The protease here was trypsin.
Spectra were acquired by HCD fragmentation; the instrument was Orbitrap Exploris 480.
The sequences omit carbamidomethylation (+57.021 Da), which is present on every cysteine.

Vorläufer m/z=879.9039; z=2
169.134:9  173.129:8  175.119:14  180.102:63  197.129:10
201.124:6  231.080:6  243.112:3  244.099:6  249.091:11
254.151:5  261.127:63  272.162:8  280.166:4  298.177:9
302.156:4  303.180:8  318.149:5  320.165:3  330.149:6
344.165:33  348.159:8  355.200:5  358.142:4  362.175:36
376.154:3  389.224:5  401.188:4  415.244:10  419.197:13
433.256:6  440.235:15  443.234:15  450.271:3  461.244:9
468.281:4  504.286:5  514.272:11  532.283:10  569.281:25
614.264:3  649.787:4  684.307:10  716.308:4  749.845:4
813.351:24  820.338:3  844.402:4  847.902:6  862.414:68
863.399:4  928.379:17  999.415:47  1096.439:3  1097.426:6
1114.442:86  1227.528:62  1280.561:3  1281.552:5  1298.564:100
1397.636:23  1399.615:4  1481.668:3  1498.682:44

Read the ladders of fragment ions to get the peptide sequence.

Precursor m/z 879.9039, charge 2+, neutral mass 1757.793 Da.

y series, reading in from the C-terminus, initial value water plus a proton (19.018):
y1 175.119: +156.101 = R
y2 303.180: +128.061 = Q
y3 440.235: +137.055 = H
y4 569.281: +129.046 = E
y5 684.307: +115.026 = D
y6 813.351: +129.044 = E
y7 928.379: +115.028 = D
y8 999.415: +71.036 = A
y9 1114.442: +115.027 = D
y10 1227.528: +113.086 = L/I
y11 1298.564: +71.036 = A
y12 1397.636: +99.072 = V
y13 1498.682: +101.046 = T
From the final y ion to the full peptide (MH+): 260.12 = a gap consistent with L/I + M(+15.99), or P + Y

b ladder, read from the N-terminal end, beginning with a proton (1.007):
b2 261.127: +260.120 = a gap consistent with L/I + M(+15.99), or P + Y
b3 362.175: +101.048 = T
b4 461.244: +99.069 = V
b5 532.283: +71.039 = A

What the steps support is [260.120 Da]TVALDADEDEHQR; they leave the rest open. Mass does not tell L from I, so L stands for either.

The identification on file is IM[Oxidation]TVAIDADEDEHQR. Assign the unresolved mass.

The gap of 260.120 is IM[Oxidation], calculated 260.119.
Calculated mass 1757.789 Da; observed 1757.793 Da.

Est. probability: 99%
What each peak is: 173.129 (int. TV-CO), 175.119 (y1), 197.129 (b2-CH4SO), 201.124 (int. TV), 231.080 (int. M[Oxidation]T-H2O), 249.091 (int. M[Oxidation]T), 254.151 (int. TVA-H2O), 261.127 (b2), 272.162 (int. TVA), 298.177 (b3-CH4SO), 303.180 (y2), 330.149 (int. M[Oxidation]TV-H2O), 344.165 (b3-H2O), 348.159 (int. M[Oxidation]TV), 362.175 (b3), 419.197 (int. M[Oxidation]TVA), 440.235 (y3), 443.234 (b4-H2O), 461.244 (b4), 468.281 (b5-CH4SO), 504.286 (a5), 514.272 (b5-H2O), 532.283 (b5), 569.281 (y4), 614.264 (y10 2+), 649.787 (y11 2+), 684.307 (y5), 749.845 (y13 2+), 813.351 (y6), 847.902 (parent-CH4SO 2+), 928.379 (y7), 999.415 (y8), 1096.439 (y9-H2O), 1097.426 (y9-NH3), 1114.442 (y9), 1227.528 (y10), 1280.561 (y11-H2O), 1298.564 (y11), 1397.636 (y12), 1498.682 (y13)